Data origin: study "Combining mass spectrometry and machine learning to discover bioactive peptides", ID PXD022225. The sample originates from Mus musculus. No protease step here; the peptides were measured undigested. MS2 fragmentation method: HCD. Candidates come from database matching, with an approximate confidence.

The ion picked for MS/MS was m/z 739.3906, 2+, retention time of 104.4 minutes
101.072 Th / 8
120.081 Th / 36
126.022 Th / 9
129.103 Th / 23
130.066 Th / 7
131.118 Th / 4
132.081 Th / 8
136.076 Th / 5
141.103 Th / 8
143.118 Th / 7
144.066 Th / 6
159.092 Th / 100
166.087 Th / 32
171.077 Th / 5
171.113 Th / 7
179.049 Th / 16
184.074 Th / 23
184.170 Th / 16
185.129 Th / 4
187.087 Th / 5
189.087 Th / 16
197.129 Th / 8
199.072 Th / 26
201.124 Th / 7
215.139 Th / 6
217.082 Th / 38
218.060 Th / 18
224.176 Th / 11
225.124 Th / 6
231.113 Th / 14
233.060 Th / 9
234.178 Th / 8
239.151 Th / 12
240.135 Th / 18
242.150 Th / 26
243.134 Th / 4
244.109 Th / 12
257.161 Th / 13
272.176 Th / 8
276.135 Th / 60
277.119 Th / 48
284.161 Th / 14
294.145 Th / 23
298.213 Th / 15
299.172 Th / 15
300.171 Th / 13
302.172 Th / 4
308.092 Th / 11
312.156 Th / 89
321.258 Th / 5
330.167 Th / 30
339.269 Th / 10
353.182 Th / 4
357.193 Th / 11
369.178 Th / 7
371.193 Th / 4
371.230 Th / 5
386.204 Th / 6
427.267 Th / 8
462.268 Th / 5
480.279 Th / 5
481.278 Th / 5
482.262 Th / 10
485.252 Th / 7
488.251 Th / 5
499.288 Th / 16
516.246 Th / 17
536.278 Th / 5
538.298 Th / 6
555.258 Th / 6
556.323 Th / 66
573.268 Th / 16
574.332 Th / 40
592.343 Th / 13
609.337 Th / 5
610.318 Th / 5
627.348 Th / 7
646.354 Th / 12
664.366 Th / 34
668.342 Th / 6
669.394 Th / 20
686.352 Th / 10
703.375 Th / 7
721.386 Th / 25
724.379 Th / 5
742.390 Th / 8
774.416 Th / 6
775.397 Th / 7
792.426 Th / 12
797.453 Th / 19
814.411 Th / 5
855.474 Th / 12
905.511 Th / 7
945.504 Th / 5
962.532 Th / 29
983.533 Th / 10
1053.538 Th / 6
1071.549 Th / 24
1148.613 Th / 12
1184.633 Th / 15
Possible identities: {"DTLWGIQKELQF": "firm"}
PTMs: none
Chemical formula: C69H104N16O20
Monoisotopic mass: 1476.7613 Da
Precursor mass error: +3.6 ppm
Explained intensity: 62%
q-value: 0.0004
Source protein: L-lactate dehydrogenase A chain (Ldha, P06151)
Observed mass: 1476.767 Da
Interpreted peaks: immonium W at 159.092, b3-H2O at 312.156, y2-H2O at 276.135, y2-NH3 at 277.119, b2 at 217.082, immonium F at 120.081, y5 at 664.366, y1 at 166.087, b3 at 330.167, y8 at 962.532, int. IQ at 242.150, b2-H2O at 199.072, b9 at 1071.549, y2 at 294.145, b4 at 516.246, b5 at 573.268, int. IQKE at 499.288, a2 at 189.087, b10 at 1184.633, int. GIQ at 299.172, int. LW at 300.171, int. QK at 257.161, y5-H2O at 646.354, int. WG at 244.109, y6 at 792.426, y9 at 1148.613, int. LWG at 357.193, b6 at 686.352, immonium Q at 101.072, int. TL-H2O at 197.129, int. LW-CO at 272.176, int. GIQK at 427.267, int. WGIQ at 485.252, int. GI at 171.113, y6-NH3 at 775.397, int. GI-CO at 143.118, y7 at 905.511, int. QKE at 386.204, b6-H2O at 668.342, int. EL-H2O at 225.124, int. TL at 215.139, b5-H2O at 555.258, b9-H2O at 1053.538, y6-H2O at 774.416, int. KEL at 371.230, y8-NH3 at 945.504, y4 at 536.278, a4 at 488.251, b7 at 814.411, int. EL at 243.134, int. ELQ-H2O at 353.182, a3 at 302.172, int. ELQ at 371.193